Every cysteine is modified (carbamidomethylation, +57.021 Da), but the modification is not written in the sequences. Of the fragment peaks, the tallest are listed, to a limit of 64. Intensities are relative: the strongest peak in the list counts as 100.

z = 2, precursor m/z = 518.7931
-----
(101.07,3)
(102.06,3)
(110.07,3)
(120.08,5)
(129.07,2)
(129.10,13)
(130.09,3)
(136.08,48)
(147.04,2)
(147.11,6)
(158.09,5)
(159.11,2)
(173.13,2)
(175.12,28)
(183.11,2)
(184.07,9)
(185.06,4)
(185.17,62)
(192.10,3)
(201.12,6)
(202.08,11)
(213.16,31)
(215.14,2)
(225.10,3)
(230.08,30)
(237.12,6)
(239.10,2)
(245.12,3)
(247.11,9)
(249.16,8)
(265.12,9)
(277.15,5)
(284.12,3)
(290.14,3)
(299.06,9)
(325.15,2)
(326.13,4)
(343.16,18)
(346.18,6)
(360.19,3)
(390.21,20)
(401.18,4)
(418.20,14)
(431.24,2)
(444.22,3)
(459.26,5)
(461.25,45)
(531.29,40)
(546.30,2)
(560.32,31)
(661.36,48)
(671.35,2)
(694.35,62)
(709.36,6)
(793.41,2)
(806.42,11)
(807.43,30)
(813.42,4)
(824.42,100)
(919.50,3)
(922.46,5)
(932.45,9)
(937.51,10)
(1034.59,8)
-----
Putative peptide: VLYTVAGASR 0.99
Mods: none | Explained intensity: 60% | Backbone bonds with an ion: 7 of 9 | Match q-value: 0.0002 | Species: Trypanosoma brucei | Measured neutral mass: 1035.572 Da | Order not fixed by the main ion series: G7-S9
Marked peaks:
  101.07 AG-28 internal
  129.07 AG internal
  136.08 imm. Y
  158.09 y1-17
  173.13 TV-28 internal
  175.12 y1
  183.11 TV-18 internal
  185.17 a2
  201.12 TV internal
  213.16 b2
  237.12 YT-28 internal
  245.12 y2-17
  247.11 YT-18 internal
  249.16 LY-28 internal
  265.12 YT internal
  277.15 LY internal
  390.21 y4
  444.22 y5-17
  459.26 b4-18
  461.25 y5
  560.32 y6
  661.36 y7
  806.42 y8-18
  824.42 y8
  919.50 y9-18
  937.51 y9

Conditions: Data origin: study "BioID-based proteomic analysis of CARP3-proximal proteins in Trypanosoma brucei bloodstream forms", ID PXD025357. Sample origin: Trypanosoma brucei. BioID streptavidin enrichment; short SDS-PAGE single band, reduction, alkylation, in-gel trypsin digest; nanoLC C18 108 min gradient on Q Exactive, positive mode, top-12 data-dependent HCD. Experimental condition: material: cells; time: bloodstream form. The sample was digested using trypsin. The experiment used Q Exactive as its mass spectrometer. Fragments with a clear isotope pattern were recalculated as singly charged ions.